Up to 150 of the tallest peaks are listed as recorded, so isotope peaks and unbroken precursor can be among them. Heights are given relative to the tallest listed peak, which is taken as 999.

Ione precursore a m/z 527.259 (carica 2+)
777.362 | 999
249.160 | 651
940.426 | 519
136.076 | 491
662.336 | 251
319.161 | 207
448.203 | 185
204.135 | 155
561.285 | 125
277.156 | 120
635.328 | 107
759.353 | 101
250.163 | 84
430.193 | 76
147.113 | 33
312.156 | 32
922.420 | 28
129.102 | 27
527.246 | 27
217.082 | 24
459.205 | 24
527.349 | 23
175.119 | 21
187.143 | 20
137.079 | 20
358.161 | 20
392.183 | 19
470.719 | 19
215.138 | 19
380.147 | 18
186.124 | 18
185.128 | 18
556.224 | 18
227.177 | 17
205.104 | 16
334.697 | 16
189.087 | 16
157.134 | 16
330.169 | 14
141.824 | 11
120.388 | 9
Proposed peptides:
1) LYDTIEN(deam)GK | secure, 99%
Mods: deamidation on N7
Formula: C46H72N10O18
Share of listed intensity explained: 92%
Cleavages seen: 8 of 8
From protein: 28S ribosomal protein S30, mitochondrial (LOC113503435, A0A7E5WKH0)
Position in protein: 405-413
Precursor neutral mass: 1052.503 Da
Residues whose order the peaks leave open: none
Explained peaks:
147.11 y1
204.14 y2
319.16 y3
448.20 y4
561.29 y5
662.34 y6
777.36 y7
940.43 y8
470.72 y8 2+
277.16 b2
392.18 b3
129.10 y1-H2O
186.12 y2-H2O
430.19 y4-H2O
759.35 y7-H2O
922.42 y8-H2O
249.16 a2
187.14 internal TI-CO
189.09 internal DT-CO
215.14 internal TI
217.08 internal DT
358.16 internal IEN(deam)
380.15 internal YDT
459.21 internal DTIE
136.08 immonium Y
137.08 immonium Y isotope
250.16 a2 isotope

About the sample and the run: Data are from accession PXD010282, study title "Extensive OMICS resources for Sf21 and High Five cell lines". The study covers Spodoptera frugiperda and Trichoplusia ni. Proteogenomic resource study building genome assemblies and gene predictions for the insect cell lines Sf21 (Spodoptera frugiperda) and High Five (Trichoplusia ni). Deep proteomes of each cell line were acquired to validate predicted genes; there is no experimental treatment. Conditions of this sample: strain: High Five; material: cells; extract: tryptic peptides, high pH reversed-phase prefractionated; method: MaxQuant Andromeda peak list, HCD FTMS. enzyme=trypsin. Note that fragments of known charge are reported as if singly charged.